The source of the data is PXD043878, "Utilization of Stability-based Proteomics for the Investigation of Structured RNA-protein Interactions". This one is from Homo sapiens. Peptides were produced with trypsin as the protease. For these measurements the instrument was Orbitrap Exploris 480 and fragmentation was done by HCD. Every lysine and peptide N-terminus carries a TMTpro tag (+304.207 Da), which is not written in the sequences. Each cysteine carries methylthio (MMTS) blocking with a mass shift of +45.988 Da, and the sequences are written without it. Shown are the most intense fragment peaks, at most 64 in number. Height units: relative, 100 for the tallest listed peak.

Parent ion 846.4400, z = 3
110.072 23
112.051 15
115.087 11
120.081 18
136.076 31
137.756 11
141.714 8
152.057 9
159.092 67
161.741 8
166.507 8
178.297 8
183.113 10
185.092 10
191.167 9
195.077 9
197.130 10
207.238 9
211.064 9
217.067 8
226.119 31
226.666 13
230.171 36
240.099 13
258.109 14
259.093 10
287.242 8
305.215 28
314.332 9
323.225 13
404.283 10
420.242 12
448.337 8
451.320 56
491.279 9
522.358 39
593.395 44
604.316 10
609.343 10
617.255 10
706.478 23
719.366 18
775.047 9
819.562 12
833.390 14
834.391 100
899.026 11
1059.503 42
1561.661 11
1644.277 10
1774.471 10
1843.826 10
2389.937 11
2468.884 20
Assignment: DANNDPQWSEEQLIAAK
Assignment confidence: confident, 99%
Close rivals: none
Mods: only the fixed ones
Elemental formula: C98[13C]14H175N25[15N]4O37
Calculated monoisotopic mass: 2536.3055 Da
Precursor error: -2.9 ppm
Share of listed intensity explained: 53%
Measured neutral mass: 2536.298 Da
Specificity: one end was not made by the enzyme
Residues whose order the peaks leave open: P6-Q7, W8-Q12
Peaks accounted for:
110.072 23 unknown
112.051 15 unknown
115.087 11 unknown
120.081 18 unknown
136.076 31 unknown
137.756 11 unknown
141.714 8 unknown
152.057 9 unknown
159.092 67 imm W
161.741 8 unknown
166.507 8 unknown
178.297 8 unknown
183.113 10 unknown
185.092 10 unknown
191.167 9 unknown
195.077 9 unknown
197.130 10 unknown
207.238 9 unknown
211.064 9 unknown
217.067 8 unknown
226.119 31 int. PQ
226.666 13 unknown
230.171 36 unknown
240.099 13 int. EQ-H2O
258.109 14 int. EQ
259.093 10 int. EE
287.242 8 unknown
305.215 28 intact tag
314.332 9 unknown
323.225 13 unknown
404.283 10 unknown
420.242 12 b1
448.337 8 unknown
451.320 56 y1
491.279 9 b2
522.358 39 y2
593.395 44 y3
604.316 10 unknown
609.343 10 unknown
617.255 10 unknown
706.478 23 y4
719.366 18 b4
775.047 9 unknown
819.562 12 y5
833.390 14 unknown
834.391 100 b5
899.026 11 unknown
1059.503 42 b7
1561.661 11 unknown
1644.277 10 unknown
1774.471 10 unknown
1843.826 10 unknown
2389.937 11 unknown
2468.884 20 unknown